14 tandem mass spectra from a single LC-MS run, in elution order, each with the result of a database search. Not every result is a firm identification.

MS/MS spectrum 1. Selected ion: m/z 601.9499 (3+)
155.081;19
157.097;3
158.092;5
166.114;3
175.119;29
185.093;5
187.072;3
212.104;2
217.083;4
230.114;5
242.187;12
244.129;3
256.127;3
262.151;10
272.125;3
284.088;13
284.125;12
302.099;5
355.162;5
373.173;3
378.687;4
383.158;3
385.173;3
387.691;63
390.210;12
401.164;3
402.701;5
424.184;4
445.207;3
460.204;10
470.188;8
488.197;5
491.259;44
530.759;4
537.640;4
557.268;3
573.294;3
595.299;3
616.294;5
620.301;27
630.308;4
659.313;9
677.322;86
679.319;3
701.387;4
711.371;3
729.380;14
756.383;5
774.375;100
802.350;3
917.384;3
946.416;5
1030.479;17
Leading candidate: LKSEDGVEGDPGETQSR (confidence 0.99)
Peak labels:
y7 774.375
y6 677.322
y7^2 387.691
y4 491.259
y1 175.119
y5 620.301
PG internal 155.081
b10 1030.479
b7 729.380
EDG-H2O internal 284.088
PGE internal 284.125
y3 390.210
b2 242.187
KSED internal 460.204
y2 262.151
y6-H2O 659.313
y9 946.416
TQ internal 230.114
EDG internal 302.099
y1-NH3 158.092
SE internal 217.083
a7 701.387
b6 630.308
y7-H2O^2 378.687
DGV internal 272.125
b5 573.294
b7-H2O 711.371
EG internal 187.072
EDGV internal 401.164
y8^2 445.207
GV internal 157.097
PGET internal 385.173
TQ-H2O internal 212.104

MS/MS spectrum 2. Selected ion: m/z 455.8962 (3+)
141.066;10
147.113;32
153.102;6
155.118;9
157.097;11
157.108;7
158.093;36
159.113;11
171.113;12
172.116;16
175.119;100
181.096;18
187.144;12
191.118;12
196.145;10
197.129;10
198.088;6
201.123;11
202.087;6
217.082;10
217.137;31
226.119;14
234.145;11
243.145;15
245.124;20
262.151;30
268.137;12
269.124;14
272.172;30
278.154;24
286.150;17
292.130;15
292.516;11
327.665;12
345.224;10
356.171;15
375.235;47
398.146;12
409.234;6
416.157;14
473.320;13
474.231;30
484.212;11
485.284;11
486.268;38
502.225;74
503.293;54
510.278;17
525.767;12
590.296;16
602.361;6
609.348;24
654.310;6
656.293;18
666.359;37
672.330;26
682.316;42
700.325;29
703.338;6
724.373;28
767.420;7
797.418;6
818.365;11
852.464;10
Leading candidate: ERSEPTYQLSR (confidence 0.99)
Peak labels:
y1 175.119
b4 502.225
y4 503.293
y3 375.235
b6-H2O 682.316
y4-NH3 486.268
y5 666.359
y1-NH3 158.093
y2 262.151
a4 474.231
b6 700.325
a6 672.330
y2-NH3 245.124
b2 286.150
YQ internal 292.130
y4-H2O^2 243.145
b2-NH3 269.124
b2-H2O 268.137
b4-H2O 484.212
y4-H2O 485.284
LS internal 201.123
SE internal 217.082
y1-H2O 157.108
Apparently also in the isolation window: GVMINKDVTHPR, charge 3, m/z 456.25; its peaks: b2 157.097, y2 272.172, y3 409.234, y4 510.278, y5 609.348, y6 724.373, y7 852.464

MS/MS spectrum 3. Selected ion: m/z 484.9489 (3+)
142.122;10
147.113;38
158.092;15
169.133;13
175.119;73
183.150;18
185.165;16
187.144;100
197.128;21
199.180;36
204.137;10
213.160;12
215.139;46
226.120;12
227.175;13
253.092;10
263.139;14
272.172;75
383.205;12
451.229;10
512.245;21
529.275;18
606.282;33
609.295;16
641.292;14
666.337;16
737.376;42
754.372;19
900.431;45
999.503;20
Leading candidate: KVLIVYAHQEPR (confidence 0.99)
Peak labels:
y2 272.172
y1 175.119
y7 900.431
y6 737.376
LI-CO internal 199.180
y4-NH3 512.245
y8 999.503
y4 529.275
y5 666.337
VL-CO internal 185.165
y1-NH3 158.092
VY internal 263.139
LI internal 227.175
VL internal 213.160
y3-H2O 383.205

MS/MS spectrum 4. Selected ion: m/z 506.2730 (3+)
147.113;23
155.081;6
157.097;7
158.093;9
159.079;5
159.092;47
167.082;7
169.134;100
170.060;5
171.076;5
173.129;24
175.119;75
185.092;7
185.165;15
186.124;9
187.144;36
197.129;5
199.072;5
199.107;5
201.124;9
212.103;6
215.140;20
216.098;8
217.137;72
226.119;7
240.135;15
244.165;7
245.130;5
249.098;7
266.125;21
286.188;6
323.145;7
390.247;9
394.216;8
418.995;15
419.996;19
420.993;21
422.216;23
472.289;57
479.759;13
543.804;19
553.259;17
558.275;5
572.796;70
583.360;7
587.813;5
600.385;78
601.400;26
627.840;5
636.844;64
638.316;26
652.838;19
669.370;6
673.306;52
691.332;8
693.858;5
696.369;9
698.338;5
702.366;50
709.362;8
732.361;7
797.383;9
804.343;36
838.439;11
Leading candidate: IMWSQRDPSLRK (confidence 0.90)
Peak labels:
y5 600.385
a2 217.137
y10^2 636.844
y11^2 702.366
W immonium 159.092
y1 147.113
y9^2 543.804
y5-NH3 583.360
y2-NH3 286.188
WSQR internal 558.275
b2 245.130
y11-NH3^2 693.858
y10-H2O^2 627.840

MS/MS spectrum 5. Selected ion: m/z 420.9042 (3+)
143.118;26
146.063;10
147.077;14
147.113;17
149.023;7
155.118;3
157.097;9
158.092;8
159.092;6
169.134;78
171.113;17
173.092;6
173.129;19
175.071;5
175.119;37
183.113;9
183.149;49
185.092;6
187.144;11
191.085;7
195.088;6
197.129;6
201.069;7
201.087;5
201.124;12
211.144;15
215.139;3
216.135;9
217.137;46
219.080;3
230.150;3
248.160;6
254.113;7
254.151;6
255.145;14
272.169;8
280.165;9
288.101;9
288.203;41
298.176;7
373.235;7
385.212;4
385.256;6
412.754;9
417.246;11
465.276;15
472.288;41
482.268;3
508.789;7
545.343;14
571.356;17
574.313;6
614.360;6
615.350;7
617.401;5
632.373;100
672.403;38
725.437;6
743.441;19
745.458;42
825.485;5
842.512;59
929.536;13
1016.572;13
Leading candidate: IMSSPLSKELR (confidence 0.99)
Peak labels:
y5 632.373
y7 842.512
PL-CO internal 183.149
a2 217.137
y6 745.458
y2 288.203
y1 175.119
LS-CO internal 173.129
PL internal 211.144
y8^2 465.276
y4 545.343
SS-CO internal 147.077
y9 1016.572
y8 929.536
LS internal 201.124
y3 417.246
SPL-H2O internal 280.165
SP-CO internal 157.097
SK internal 216.135
LS-H2O internal 183.113
y7-H2O^2 412.754
y1-NH3 158.092
MS-CO internal 191.085
y9^2 508.789
SPL internal 298.176
y5-NH3 615.350
MS-H2O internal 201.069
y6^2 373.235
SP internal 185.092
y10^2 574.313
y5-H2O 614.360
SS internal 175.071
y7-NH3 825.485
SSPL internal 385.212
MS internal 219.080

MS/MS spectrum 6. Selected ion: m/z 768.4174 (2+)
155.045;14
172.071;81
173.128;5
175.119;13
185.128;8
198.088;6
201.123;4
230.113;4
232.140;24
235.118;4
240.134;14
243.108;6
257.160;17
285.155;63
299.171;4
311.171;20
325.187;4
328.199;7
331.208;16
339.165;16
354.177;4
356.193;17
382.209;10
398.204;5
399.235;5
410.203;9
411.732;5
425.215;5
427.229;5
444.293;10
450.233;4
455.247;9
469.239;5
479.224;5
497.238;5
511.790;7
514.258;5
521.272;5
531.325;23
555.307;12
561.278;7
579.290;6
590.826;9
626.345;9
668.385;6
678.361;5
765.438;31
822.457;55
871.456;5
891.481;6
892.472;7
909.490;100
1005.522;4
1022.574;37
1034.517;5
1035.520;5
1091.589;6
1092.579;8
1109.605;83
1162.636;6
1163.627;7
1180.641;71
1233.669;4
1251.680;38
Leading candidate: GNLAASLSGPHSIVGR (confidence 0.99)
Peak labels:
y9 909.490
y11 1109.605
b2 172.071
y12 1180.641
b3 285.155
y8 822.457
y13 1251.680
y10 1022.574
y7 765.438
y2 232.140
y5 531.325
a3 257.160
b4 356.193
b4-NH3 339.165
y3 331.208
b2-NH3 155.045
y1 175.119
y11^2 555.307
y4 444.293
b5-NH3 410.203
y9^2 455.247
y13^2 626.345
y12^2 590.826
y11-NH3 1092.579
LA internal 185.128
a4 328.199
y10^2 511.790
y9-H2O 891.481
y11-H2O 1091.589
y6 668.385
y12-H2O 1162.636
b5 427.229
b6-NH3 497.238
SL-CO internal 173.128
b6 514.258
a5 399.235
y8^2 411.732
AAS internal 230.113
SL internal 201.123
PH internal 235.118
NLA internal 299.171
y13-H2O 1233.669

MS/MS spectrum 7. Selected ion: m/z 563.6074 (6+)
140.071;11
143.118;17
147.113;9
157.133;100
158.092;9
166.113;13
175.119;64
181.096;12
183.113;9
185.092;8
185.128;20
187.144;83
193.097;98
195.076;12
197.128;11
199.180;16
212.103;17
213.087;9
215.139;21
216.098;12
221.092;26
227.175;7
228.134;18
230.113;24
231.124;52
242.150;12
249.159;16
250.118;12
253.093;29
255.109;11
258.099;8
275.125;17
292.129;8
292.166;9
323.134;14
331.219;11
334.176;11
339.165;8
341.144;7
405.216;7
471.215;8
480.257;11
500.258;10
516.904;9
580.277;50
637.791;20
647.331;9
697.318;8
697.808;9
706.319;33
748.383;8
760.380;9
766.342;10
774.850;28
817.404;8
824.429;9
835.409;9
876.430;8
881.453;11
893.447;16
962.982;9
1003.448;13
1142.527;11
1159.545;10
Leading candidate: AIGYLNTGYQTQLNYKHHDGSYSTFGERR (confidence 0.90)
Peak labels:
a2 157.133
GY-CO internal 193.097
y1 175.119
y10^2 580.277
y12^2 706.319
HD internal 253.093
y13^2 774.850
GY internal 221.092
QT internal 230.113
y11^2 637.791
b2 185.128
LN internal 228.134
HH internal 275.125
QT-H2O internal 212.103
y2^2 166.113
NT internal 216.098
b3 242.150
y10-NH3 1142.527
y2 331.219
IGY internal 334.176
y4-NH3 500.258
y10 1159.545
y13-NH3^2 766.342
y5-NH3 647.331
y13^3 516.904
YK internal 292.166
y7-NH3 835.409
y1-NH3 158.092
y12-NH3^2 697.808
y12^3 471.215
y12-H2O^2 697.318
YQ internal 292.129
b4 405.216

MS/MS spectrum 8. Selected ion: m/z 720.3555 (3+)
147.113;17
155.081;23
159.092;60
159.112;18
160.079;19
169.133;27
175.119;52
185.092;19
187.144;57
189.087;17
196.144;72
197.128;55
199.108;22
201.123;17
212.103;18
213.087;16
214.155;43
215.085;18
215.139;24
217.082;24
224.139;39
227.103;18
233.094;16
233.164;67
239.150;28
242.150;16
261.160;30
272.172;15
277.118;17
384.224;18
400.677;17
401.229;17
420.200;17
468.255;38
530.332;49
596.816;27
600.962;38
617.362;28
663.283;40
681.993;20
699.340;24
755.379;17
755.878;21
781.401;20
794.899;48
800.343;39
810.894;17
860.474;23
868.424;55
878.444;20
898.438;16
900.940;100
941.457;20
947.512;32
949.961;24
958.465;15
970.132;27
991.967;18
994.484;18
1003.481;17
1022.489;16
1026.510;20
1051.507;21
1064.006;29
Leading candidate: IFYPETTDIYDRKNMPR (confidence 0.90)
Peak labels:
a2 233.164
y14^2 868.424
y1 175.119
b2 261.160
y9^2 596.816
y15^2 949.961
y12^2 13C 755.878
y12^2 755.379
y6^2 401.229
y13-H2O^2 810.894
y2 272.172
Apparently also in the isolation window: VRPDSSGHGNTRPINPDWGTFEEVSGSVSPGTKK, charge 5, m/z 719.95; its peaks: y1 147.113, b4 468.255, y5 530.332, y6 617.362, b7 699.340, y10 947.512

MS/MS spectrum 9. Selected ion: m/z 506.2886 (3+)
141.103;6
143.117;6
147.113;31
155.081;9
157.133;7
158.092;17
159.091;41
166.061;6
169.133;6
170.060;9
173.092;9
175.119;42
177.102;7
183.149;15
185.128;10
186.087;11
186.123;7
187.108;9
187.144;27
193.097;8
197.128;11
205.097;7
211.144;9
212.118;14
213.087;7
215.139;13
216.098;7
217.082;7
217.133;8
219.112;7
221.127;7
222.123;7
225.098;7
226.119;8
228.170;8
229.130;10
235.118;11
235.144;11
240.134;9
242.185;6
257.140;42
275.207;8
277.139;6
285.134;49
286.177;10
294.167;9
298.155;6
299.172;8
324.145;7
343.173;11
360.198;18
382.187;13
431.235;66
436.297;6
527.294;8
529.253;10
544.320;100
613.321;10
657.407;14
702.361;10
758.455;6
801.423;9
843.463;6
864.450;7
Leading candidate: VKTLAMDTILANAR (confidence 0.99)
Peak labels:
y5 544.320
y4 431.235
y1 175.119
y3 360.198
y1-NH3 158.092
y6 657.407
y3-NH3 343.173
y2-NH3 229.130
TLA internal 286.177
b2-NH3 211.144
b2 228.170
y5-NH3 527.294
LAN internal 299.172
y7 758.455

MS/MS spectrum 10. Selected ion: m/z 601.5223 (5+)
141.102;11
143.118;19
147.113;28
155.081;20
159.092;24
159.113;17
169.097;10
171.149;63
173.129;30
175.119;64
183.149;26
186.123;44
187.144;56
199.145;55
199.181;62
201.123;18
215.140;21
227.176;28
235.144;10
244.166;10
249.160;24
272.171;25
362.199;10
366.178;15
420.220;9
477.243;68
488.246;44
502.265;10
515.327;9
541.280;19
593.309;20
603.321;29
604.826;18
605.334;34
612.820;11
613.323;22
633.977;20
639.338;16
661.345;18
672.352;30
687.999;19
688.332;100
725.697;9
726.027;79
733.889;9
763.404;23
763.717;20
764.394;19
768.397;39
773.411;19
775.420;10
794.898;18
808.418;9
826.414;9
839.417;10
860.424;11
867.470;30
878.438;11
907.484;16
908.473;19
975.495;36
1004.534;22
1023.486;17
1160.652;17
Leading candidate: VVQGKEPAHLMSLFGGKPM[Oxidation]IVYKGGTSR (confidence 0.90)
Peak labels:
y5 477.243
y1 175.119
a2 171.149
b2 199.145
y7 768.397
y6 605.334
y8 867.470
y17^2 907.484
b12^2 639.338
y11^2 612.820
y4 420.220
y14^2 733.889

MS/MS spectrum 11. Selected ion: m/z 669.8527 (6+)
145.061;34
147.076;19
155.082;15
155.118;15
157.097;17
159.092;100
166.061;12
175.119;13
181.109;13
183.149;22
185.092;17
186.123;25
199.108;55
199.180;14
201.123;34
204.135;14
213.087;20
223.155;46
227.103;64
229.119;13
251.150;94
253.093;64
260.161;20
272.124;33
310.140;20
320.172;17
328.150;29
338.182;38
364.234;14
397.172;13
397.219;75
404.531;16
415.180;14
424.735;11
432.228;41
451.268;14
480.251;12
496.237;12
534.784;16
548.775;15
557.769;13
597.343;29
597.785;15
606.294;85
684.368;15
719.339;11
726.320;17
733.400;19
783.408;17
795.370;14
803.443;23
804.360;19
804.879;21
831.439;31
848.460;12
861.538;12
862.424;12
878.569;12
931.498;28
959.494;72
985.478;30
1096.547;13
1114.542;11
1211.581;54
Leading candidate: GSPETRLSFQHDPETSVLILRKPGVNVASDWSIHLQ (confidence 0.60)
Peak labels:
W immonium 159.092
y3 397.219
SIH internal 338.182
b2 145.061
b22^3 831.439
y8 985.478
y5 597.343
PET internal 328.150
y2 260.161
PET-H2O internal 310.140
y1 147.076
SIH-H2O internal 320.172
y6 783.408
PETRLS internal 684.368
IHL internal 364.234
SPET internal 415.180
SIHL internal 451.268

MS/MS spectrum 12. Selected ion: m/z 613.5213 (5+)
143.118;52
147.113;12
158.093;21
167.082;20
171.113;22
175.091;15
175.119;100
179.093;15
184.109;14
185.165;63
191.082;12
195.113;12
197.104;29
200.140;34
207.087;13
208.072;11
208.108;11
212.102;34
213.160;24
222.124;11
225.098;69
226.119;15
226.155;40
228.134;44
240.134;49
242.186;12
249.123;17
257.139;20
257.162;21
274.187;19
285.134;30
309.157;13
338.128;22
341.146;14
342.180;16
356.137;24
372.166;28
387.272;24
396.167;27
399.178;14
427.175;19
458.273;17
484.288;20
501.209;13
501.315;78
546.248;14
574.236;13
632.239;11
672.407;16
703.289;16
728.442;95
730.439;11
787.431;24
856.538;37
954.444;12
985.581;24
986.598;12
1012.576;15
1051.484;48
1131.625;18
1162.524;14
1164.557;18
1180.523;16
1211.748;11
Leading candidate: VAMSHFEPNEYIRYDLLEKNINIVR (confidence 0.90)
Peak labels:
y1 175.119
y6 728.442
y4 501.315
a2 143.118
y7 856.538
SHF internal 372.166
y8 985.581
MSH internal 356.137
y3 387.272
b2 171.113
MSH-H2O internal 338.128
y1-NH3 158.093
y2-NH3 257.162
y4-NH3 484.288
AMSH internal 427.175
y2 274.187
y18^2 1131.625
NIN internal 342.180
EPN internal 341.146
SHFE internal 501.209
y10 1211.748

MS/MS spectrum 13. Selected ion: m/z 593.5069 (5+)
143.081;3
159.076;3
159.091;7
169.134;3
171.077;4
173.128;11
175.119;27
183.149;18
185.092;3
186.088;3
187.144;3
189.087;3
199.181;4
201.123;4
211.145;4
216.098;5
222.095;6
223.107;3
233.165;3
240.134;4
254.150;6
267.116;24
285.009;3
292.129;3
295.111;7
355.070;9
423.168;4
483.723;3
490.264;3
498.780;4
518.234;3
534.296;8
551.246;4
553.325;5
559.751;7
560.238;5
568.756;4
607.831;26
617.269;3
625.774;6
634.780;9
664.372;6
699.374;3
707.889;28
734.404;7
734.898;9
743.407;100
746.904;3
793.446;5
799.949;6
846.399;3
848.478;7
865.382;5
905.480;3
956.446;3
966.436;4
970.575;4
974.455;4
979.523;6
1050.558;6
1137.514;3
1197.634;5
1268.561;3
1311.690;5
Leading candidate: MYQKGQETSTNPIASIFAWTRGLAHR (confidence 0.99)
Peak labels:
y13^2 743.407
y12^2 707.889
y1 175.119
y10^2 607.831
a2 267.116
PI-CO internal 183.149
SI-CO internal 173.128
y13-NH3^2 734.898
b11^2 634.780
y9^2 534.296
b2 295.111
W immonium 159.091
y15^2 848.478
y13-H2O^2 734.404
y8-NH3 979.523
b11-H2O^2 625.774
y9-NH3 1050.558
y14^2 799.949
y11^2 664.372
y5 553.325
b7 865.382
y7-NH3 793.446
y10-NH3 1197.634
TN internal 216.098
b3 423.168
PI internal 211.145
TS-H2O internal 171.077
b10-H2O^2 568.756
y8^2 498.780
SI internal 201.123
b8 966.436
YQ internal 292.129
TS internal 189.087
b8^2 483.723
GQ internal 186.088
y8-NH3^2 490.264
y12-NH3^2 699.374
b11 1268.561
b9-H2O^2 518.234
AS internal 159.076

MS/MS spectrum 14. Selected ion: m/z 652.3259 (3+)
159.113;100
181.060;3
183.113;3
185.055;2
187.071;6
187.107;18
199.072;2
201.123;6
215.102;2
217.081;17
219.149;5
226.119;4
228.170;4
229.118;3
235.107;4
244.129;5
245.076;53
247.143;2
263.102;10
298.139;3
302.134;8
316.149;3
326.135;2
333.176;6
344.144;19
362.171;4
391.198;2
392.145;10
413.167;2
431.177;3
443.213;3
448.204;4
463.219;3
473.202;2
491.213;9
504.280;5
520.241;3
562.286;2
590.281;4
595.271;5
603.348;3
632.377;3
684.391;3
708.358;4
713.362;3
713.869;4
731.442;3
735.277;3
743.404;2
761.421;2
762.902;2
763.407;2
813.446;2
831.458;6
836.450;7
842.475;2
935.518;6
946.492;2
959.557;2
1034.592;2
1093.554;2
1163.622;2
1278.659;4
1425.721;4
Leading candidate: SVDEVFDEVVKIFDKEG (confidence 0.99)
Peak labels:
a2 159.113
DE internal 245.076
VDE internal 344.144
b2 187.107
DE-CO internal 217.081
FDE internal 392.145
FD internal 263.102
DEVF internal 491.213
b3 302.134
y7 836.450
y8 935.518
y2-H2O 187.071
y3 333.176
EV-CO internal 201.123
y5 595.271
DK internal 244.129
KIFD internal 504.280
VF-CO internal 219.149
y6 708.358
y11 1278.659
VFD internal 362.171
y4 448.204
VK internal 228.170
y12 1425.721
FD-CO internal 235.107
y12^2 13C 713.869
EV internal 229.118
VDEV internal 443.213
b4 431.177
FDKE internal 520.241
y12^2 713.362
y3-NH3 316.149
y5^2 298.139
FDK internal 391.198
VF internal 247.143
VD internal 215.102
y9 1034.592
y13^2 13C 763.407
y10 1163.622
y13^2 762.902
b4-H2O 413.167
VDE-H2O internal 326.135

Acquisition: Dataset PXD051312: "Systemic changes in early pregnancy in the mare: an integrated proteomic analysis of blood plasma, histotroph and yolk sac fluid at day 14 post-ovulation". The sample comes from Equus caballus. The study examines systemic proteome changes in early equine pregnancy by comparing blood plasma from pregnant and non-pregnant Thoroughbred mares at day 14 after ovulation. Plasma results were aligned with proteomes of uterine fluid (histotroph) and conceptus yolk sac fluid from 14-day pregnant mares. The peptides come from proteins digested with trypsin. Fragmentation technique: HCD.